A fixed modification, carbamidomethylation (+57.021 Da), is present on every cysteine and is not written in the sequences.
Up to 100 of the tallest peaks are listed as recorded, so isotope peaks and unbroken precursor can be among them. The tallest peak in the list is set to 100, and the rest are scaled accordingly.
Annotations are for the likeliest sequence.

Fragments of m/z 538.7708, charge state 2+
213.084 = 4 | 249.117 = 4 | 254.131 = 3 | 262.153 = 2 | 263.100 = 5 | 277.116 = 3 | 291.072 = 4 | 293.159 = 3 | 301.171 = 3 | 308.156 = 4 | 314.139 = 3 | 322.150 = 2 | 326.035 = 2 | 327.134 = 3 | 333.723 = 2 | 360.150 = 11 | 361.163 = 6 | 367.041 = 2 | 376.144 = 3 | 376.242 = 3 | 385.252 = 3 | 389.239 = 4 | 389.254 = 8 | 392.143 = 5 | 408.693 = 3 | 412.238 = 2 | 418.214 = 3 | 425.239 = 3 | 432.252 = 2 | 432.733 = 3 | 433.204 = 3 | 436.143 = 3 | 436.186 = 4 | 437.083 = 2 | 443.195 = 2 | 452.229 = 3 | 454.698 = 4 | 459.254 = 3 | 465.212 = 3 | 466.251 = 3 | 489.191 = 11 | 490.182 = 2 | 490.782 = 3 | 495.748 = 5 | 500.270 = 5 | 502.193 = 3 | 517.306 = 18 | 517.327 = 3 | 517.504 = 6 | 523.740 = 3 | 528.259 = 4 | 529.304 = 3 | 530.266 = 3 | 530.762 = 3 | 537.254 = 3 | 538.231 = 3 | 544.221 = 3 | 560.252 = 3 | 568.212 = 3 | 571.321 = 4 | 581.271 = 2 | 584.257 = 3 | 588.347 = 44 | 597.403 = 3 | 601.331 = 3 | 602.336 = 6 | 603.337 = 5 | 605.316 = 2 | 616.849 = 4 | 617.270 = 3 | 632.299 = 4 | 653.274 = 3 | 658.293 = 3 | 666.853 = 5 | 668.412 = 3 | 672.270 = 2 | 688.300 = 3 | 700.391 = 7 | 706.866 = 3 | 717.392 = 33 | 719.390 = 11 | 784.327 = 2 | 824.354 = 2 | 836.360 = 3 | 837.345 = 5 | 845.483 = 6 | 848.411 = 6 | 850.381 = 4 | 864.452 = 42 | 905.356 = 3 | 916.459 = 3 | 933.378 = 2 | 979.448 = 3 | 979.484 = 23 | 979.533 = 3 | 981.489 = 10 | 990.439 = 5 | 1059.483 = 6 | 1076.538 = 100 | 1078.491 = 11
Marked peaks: 389.254 [y(3) +LTR], 517.306 [y(4) +Q], 588.347 [y(5) +A], 717.392 [y(6) +E], 864.452 [y(7) +F], 432.733 [y(7)++], 979.484 [y(8) +D], 213.084 [b(2) +PD], 360.150 [b(3) +F], 489.191 [b(4) +E], 688.300 [b(6) +AQ], 571.321 [y(5)-NH3], 530.266 [prec-NH3++], 1076.538 [prec], 392.143 [internal DFE]
Call: PDFEAQLTR (prob. 0.99)
Elemental formula: C47H73N13O16; Precursor mass error: -2.6 ppm; Intensity explained: 50%; Cleavages seen: 6 of 8; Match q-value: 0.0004; Protein's organism: Caulobacter vibrioides; Cleavage: one end was not made by the enzyme; Residues the ladder does not order: L7-R9

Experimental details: Sample: Caulobacter vibrioides NA1000. Conditions of this sample: strain: NA1000; material: whole cells. Peptides were generated by digestion with trypsin. Measured on timsTOF Pro.